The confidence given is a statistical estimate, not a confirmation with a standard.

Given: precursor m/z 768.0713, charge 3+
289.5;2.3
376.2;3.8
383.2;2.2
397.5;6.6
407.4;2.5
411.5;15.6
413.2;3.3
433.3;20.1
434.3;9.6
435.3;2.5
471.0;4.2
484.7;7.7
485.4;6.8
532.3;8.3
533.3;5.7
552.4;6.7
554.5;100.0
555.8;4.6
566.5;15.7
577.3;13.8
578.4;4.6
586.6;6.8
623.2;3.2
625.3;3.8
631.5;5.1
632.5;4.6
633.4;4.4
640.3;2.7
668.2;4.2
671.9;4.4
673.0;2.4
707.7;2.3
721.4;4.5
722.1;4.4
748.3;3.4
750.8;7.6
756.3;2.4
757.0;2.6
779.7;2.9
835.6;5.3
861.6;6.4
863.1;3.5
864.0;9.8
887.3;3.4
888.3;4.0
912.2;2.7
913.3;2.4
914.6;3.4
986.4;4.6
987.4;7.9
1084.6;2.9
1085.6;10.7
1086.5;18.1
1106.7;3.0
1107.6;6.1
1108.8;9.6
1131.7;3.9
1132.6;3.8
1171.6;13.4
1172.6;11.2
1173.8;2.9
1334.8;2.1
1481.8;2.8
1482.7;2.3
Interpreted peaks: b5++ at 411.5, b7++ at 566.5, b3+ or y10-H2O++ at 577.3, y10++ at 586.6, b9++ at 671.9, b10++ at 721.4, y6+ at 748.3, b12++ at 835.6, y7+ at 861.6, b7+ at 1131.7, y10+ at 1171.6, y10+ 13C at 1172.6, y11+ at 1334.8, y12+ at 1481.8, y12+ 13C at 1482.7
Matches:
#1 [TMT6plex]-LPHPFFYPNVIDSWNAR, 99%
Theoretical neutral mass: 2301.1898 Da | Intensity explained: 24% | Cleavages seen: 7 of 16 | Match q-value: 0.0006 | Organism: Paratrimastix pyriformis | Order not fixed by the main ion series: L1-F5, P8-N9, S13-R17

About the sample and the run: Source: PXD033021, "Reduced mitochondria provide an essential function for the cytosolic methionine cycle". The sample derives from Paratrimastix pyriformis. Conditions of this sample: material: cells; tmt channels: differential centrifugation subcellular fractions (LOPIT). Protease for the digest: trypsin. Instrument: Orbitrap Fusion (fragmentation by CID). Fragment m/z values are accurate only to about 0.5.